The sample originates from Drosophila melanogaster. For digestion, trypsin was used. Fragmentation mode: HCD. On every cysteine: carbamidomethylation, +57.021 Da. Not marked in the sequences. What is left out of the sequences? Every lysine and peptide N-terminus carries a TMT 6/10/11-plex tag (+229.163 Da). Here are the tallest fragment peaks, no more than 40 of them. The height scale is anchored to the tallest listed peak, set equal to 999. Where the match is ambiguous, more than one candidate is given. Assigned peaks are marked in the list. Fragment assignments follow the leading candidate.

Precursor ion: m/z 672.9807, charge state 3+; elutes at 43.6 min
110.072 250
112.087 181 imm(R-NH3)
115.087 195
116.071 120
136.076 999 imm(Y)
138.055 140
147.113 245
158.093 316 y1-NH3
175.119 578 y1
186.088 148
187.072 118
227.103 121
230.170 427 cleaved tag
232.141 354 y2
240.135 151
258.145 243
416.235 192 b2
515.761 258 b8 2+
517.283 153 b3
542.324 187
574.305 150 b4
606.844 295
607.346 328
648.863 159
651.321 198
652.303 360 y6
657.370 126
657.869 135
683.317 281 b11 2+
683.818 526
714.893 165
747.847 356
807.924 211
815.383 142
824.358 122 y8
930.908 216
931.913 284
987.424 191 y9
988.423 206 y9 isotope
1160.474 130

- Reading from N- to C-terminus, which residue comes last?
  R (arginine).

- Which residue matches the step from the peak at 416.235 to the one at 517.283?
  Observed difference: 101.048. Matching residue: threonine (T). Residue mass: 101.048.

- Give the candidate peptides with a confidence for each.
  GETGQRGDYGDAGYQ[Deamidated]GR (very likely)

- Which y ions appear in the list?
  y1, y2, y6, y8 and y9.

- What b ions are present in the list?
  b2, b3, b4, b8 and b11.

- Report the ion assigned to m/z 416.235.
  m/z 416.235 is labelled b2, which refers to the first 2 residues (GE), charge 1+.